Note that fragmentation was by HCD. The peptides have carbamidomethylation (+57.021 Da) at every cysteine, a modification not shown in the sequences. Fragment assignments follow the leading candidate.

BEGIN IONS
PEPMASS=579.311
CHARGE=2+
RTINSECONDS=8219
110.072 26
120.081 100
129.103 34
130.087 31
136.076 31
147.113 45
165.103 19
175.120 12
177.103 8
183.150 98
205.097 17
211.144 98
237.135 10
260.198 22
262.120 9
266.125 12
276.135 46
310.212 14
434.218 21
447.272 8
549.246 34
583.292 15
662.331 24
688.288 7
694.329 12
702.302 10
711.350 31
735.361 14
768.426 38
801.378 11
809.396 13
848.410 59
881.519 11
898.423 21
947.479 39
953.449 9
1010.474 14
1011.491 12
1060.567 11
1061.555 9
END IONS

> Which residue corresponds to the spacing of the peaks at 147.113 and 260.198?
Gap: 113.085 | Match: leucine or isoleucine (L/I) | Residue mass: 113.084

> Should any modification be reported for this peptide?
Negative.

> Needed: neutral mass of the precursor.
Mass (neutral) 1156.607 Da, computed as (m/z − 1.00728) × 2.

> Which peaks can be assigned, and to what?
immonium H (110.072); y1-H2O (129.103); y1-NH3 (130.087); immonium Y (136.076); y1 (147.113); a2 (183.150); b2 (211.144); internal-VH (237.135); y2 (260.198); internal-HQ (266.125); b3 (310.212); b4 (447.272); y4 (583.292); y5-NH3 (694.329); y5 (711.350); b6 (735.361); y6 (848.410); b7 (898.423); y7 (947.479); y8 (1060.567)

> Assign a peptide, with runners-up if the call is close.
PLVHQCYLK (firm)